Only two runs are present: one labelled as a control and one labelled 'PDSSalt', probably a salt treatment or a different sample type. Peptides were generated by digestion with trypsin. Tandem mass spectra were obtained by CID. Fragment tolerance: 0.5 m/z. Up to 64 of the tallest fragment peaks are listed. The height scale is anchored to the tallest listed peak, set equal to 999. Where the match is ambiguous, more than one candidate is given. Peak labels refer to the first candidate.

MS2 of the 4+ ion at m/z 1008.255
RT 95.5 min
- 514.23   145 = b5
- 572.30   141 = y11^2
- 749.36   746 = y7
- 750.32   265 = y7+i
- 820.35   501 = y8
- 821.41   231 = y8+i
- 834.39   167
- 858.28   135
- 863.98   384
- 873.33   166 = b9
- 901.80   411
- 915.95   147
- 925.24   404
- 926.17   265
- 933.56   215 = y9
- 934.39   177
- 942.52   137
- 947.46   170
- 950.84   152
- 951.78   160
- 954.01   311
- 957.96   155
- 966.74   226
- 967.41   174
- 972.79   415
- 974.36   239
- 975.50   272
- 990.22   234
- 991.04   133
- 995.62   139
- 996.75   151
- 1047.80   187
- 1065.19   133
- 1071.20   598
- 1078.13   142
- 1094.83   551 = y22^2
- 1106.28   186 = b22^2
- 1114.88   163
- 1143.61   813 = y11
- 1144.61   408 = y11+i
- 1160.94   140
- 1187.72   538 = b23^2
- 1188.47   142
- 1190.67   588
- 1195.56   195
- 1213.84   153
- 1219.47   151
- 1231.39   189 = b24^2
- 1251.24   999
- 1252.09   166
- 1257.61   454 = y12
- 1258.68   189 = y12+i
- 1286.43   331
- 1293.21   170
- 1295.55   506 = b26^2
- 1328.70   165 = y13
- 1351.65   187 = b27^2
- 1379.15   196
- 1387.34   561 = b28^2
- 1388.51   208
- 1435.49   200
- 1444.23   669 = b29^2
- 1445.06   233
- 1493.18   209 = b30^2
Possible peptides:
- AELAEASSNPEAFLLDALHSSGYSGALANPLIASEASISR (confidence 0.90)
Mods: none | Monoisotopic mass: 4028.9967 Da | Share of listed intensity explained: 44% | Backbone bonds with an ion: 14 of 39 | Residues the ladder does not order: A1-E5, A6-N9, P10-L18, H19-G22, G25-A26, S34-R40